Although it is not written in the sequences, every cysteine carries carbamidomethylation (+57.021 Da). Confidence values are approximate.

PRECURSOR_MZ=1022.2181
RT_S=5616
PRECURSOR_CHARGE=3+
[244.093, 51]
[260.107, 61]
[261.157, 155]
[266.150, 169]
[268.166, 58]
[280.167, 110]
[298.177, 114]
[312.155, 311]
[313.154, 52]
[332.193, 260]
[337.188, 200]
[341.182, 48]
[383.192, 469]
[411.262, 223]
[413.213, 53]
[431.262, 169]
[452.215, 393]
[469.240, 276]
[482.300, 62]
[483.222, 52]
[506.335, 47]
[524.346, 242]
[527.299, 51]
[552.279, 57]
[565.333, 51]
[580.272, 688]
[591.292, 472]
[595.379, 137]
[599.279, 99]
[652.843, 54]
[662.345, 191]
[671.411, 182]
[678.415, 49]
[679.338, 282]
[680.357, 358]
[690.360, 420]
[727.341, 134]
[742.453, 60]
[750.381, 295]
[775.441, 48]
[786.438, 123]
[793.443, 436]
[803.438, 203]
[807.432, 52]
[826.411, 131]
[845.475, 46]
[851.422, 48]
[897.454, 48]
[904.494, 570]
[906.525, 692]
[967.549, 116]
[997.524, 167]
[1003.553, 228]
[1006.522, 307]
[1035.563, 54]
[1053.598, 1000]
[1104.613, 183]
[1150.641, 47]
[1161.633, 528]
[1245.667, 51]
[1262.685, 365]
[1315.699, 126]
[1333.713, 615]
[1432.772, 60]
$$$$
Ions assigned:
ion	m/z
internal DQ	244.093
internal VC	260.107
y2+	261.157
internal PPA	266.150
internal PVA	268.166
internal PTV-H2O	280.167
internal PTV	298.177
b3+	312.155
y3+	332.193
internal PPAA	337.188
b4+	383.192
internal PTVL	411.262
y4+	431.262
internal PPAAD	452.215
internal PAADQ	483.222
internal PTVLI	524.346
internal PVAPTV	565.333
internal PPAADQ	580.272
y5+	591.292
b7-H2O+	662.345
internal PTVLIF	671.411
b7+	680.357
y6+	690.360
b8-H2O+	775.441
b8+	793.443
y7+	803.438
y8+	904.494
b9+	906.525
y20-H2O++	997.524
y9+	1003.553
y20++	1006.522
b10+	1053.598
y10+	1104.613
b11+	1150.641
y11+	1161.633
y12-NH3+	1245.667
y12+	1262.685
y13-H2O+	1315.699
y13+	1333.713
y14+	1432.772
Assignment: DPVAPTVLIFPPAADQVATGTVTIVCVANK (near certain)
Mods: only the fixed ones
Chemical formula: C138H226N34O42S
Calculated monoisotopic mass: 3063.6315 Da
Error: +0.3 ppm
Cleavages seen: 20 of 29
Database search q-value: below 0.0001
Residues whose order the peaks leave open: D1-V3, P5-V7, P12-Q16, N29-K30

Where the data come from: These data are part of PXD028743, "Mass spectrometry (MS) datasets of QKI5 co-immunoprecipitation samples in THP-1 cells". In terms of species, the sample is from Homo sapiens. Sample details: strain: THP-1; material: nuclear lysate; treatment: anti-QKI5 immunoprecipitation. The protease here was trypsin. Instrument = Q Exactive; fragmentation = HCD.